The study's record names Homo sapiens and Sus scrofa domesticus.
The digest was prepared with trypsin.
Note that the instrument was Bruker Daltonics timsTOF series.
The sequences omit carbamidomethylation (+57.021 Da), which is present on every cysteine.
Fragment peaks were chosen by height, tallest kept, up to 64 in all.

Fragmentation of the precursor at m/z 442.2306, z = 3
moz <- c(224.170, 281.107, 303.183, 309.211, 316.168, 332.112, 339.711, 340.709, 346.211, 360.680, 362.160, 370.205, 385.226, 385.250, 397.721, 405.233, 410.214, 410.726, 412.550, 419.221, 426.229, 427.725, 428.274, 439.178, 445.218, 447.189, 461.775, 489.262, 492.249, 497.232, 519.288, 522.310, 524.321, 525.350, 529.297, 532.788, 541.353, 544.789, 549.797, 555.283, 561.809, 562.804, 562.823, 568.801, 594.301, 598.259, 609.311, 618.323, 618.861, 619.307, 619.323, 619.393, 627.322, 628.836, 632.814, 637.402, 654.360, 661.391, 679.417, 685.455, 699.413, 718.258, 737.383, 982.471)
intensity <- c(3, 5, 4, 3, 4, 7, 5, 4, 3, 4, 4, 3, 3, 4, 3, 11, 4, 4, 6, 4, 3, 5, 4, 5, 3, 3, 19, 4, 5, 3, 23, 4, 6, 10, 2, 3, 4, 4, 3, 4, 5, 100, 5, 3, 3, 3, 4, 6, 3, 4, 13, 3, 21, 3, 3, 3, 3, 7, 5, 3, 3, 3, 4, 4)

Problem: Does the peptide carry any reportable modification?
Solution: No, there is none to report.

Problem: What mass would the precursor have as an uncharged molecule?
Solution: 1323.670 Da, calculated as (m/z − 1.00728) × 3.

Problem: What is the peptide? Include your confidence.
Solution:
1) AESDIMHLRPR	99%

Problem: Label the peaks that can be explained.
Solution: 428.274 = y3 | 541.353 = y4 | 339.711 = y5^2 | 405.233 = y6^2 | 461.775 = y7^2 | 519.288 = y8^2 | 562.804 = y9^2 | 627.322 = y10^2 | 661.391 = y5-NH3 | 618.323 = y10-H2O^2 | 332.112 = ESD internal | 447.189 = SDIM internal

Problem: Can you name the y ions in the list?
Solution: y3, y4, y5, y6, y7, y8, y9 and y10.

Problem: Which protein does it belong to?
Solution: Potassium-transporting ATPase alpha chain 1 (ATP4A, P20648, Homo sapiens), residues 838 to 848; number of other genes with the same peptide: 1.

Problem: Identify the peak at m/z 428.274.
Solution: mz=428.274; ion=y3; description=the last 3 residues (RPR), charge 1+

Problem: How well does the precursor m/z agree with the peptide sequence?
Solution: Theory gives m/z 442.2312; the error is then -1.3 ppm.